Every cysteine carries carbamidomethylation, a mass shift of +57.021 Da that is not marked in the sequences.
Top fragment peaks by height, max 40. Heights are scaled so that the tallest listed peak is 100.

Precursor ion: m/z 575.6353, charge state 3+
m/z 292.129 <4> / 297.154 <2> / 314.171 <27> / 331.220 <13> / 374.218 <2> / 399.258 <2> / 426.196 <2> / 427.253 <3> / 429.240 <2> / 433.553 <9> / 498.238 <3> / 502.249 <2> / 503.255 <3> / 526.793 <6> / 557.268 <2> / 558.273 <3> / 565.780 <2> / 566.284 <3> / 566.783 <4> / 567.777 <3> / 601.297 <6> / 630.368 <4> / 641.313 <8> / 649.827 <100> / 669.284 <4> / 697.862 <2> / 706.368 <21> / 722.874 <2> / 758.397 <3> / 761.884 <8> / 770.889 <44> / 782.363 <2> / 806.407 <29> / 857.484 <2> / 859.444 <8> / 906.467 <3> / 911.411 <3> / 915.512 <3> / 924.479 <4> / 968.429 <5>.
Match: LAELPAQEQDALDRR (prob. 0.99)
PTMs: none
Chemical formula: C72H121N23O26
Theoretical neutral mass: 1723.8853 Da
Precursor mass error: -0.7 ppm
Share of listed intensity explained: 78%
Bond coverage: 8 of 14
Fragment assignments: 297.154 is int PAQ | 314.171 is b3 | 331.220 is y2 | 399.258 is a4 | 426.196 is int PAQE | 427.253 is b4 | 557.268 is y9-NH3++ | 565.780 is y9++ | 566.284 is y9++ iso1 | 601.297 is y10++ | 630.368 is y5 | 641.313 is y11-NH3++ | 649.827 is y11++ | 669.284 is int PAQEQD | 706.368 is y12++ | 761.884 is y13-H2O++ | 770.889 is y13++ | 806.407 is y14++

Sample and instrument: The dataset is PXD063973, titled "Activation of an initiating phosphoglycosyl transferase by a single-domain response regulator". The material is from Myxococcus xanthus DK 1622. Cells grown exponentially in 1% CTT broth; whole-cell SLS lysis, trypsin digest and DIA, or biotin labelling, streptavidin pull-down and on-bead digest with DDA; nanoLC C18, Orbitrap Exploris 480, HCD. The sample: strain: DK1622 background; material: cells. The digest was prepared with trypsin. MS/MS on Orbitrap Exploris 480, fragmentation by HCD.